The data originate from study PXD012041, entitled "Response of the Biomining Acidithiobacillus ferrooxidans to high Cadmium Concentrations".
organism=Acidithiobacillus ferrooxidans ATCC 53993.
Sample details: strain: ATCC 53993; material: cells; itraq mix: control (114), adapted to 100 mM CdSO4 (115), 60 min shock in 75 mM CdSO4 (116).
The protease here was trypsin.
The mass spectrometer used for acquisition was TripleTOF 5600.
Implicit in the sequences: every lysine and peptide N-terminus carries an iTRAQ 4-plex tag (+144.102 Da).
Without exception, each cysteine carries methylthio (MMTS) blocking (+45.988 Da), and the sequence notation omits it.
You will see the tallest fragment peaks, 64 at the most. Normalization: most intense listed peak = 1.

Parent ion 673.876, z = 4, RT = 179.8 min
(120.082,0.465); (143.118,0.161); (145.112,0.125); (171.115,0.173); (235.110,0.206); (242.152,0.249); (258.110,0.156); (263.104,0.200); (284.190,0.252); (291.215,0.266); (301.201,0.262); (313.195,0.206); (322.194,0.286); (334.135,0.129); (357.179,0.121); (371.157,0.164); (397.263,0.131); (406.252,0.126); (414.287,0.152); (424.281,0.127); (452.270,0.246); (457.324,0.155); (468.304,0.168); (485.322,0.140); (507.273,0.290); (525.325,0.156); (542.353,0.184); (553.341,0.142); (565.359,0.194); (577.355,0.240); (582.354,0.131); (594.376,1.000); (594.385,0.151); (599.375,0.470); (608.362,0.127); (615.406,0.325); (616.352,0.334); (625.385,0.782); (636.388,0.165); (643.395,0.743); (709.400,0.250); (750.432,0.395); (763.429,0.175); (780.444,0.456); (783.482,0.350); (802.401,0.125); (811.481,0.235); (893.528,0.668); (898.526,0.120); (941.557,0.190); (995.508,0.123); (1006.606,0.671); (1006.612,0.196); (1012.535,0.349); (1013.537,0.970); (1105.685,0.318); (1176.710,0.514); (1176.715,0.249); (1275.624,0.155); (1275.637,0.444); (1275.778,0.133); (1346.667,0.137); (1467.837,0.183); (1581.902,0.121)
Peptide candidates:
  RLAGTPASDFDAAVAVLIADFRK, probability 0.99
PTMs: only the fixed ones
Share of listed intensity explained: 52%
Backbone bonds with an ion: 18 of 22
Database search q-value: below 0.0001
Precursor neutral mass: 2691.475 Da
Ions assigned:
- y1, 291.22
- y3, 594.39
- y4, 709.40
- y5, 780.44
- y6, 893.53
- y7, 1006.61
- y8, 1105.69
- y8^2, 553.34
- y9, 1176.72
- y10, 1275.78
- b2, 414.29
- b3, 485.32
- b4, 542.35
- b5, 643.40
- b7, 811.48
- b7^2, 406.25
- b8, 898.53
- b9, 1013.54
- b9^2, 507.27
- b11, 1275.64
- b12, 1346.67
- y3-17, 577.36
- y5-17, 763.43
- b2-17, 397.26
- b3-17, 468.30
- b4-17, 525.33
- b5-18, 625.39
- b5-18^2, 313.20
- a5, 615.41
- internal FDA, 334.14
- imm(F), 120.08